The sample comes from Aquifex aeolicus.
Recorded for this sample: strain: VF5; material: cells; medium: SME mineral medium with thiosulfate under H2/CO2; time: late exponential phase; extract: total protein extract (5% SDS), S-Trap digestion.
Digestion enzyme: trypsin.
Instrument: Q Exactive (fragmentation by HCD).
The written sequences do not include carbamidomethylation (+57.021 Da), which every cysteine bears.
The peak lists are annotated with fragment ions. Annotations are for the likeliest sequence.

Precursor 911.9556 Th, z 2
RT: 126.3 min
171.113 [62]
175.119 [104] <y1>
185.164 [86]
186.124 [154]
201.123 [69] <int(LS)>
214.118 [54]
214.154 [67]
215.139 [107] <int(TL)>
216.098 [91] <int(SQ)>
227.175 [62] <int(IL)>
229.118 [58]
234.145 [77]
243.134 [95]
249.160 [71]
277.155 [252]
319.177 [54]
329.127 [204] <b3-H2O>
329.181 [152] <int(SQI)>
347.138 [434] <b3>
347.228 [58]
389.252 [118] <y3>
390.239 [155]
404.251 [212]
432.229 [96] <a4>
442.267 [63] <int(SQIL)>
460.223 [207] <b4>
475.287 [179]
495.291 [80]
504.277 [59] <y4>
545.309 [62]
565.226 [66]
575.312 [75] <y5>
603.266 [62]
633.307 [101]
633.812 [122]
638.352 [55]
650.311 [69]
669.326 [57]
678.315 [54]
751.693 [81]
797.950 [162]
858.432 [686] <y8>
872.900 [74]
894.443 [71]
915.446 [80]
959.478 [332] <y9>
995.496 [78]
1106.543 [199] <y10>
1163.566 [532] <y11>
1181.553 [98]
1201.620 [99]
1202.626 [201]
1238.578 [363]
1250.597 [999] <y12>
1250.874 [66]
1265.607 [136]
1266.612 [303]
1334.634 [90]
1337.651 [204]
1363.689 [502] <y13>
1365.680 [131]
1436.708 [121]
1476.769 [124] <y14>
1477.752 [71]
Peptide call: MSQILSGFTPGEADTLR (very high)
Modifications: none | Formula: C78H127N21O27S | Precursor error: +1.9 ppm | From protein: DNA polymerase III subunit alpha (dnaE, O67125) | Protein positions: 721-737 | Species: Aquifex aeolicus